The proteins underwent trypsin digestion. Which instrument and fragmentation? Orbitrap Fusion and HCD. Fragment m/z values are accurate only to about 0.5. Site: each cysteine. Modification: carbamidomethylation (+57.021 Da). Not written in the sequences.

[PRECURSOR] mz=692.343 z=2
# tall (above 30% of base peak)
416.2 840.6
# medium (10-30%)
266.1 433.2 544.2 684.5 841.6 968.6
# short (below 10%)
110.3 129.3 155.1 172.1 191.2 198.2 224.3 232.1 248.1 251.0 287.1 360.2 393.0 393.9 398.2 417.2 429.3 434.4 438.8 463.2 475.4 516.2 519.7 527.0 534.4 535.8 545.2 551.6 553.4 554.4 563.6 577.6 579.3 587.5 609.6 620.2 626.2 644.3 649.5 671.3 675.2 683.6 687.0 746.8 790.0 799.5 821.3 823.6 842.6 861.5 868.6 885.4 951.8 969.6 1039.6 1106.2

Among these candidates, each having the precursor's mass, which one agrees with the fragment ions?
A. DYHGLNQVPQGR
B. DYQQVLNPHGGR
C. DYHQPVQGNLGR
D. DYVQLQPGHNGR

DYHQPVQGNLGR (C). b and y ions matched in the spectrum: 6 for A, 3 for B, 12 for C and 3 for D.

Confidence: 99%
Fragment assignments: 840.6 y8+; 416.2 b3+; 544.2 b4+; 841.6 y8+ isotope; 968.6 y9+; 398.2 b3-H2O+; 545.2 b4+ isotope; 553.4 y10++; 644.3 y6+; 969.6 y9+ isotope; 868.6 b7+; 251.0 a2+; 110.3 imm(H); 417.2 b3+ isotope; 1039.6 b9+; 823.6 y8-NH3+; 232.1 y2+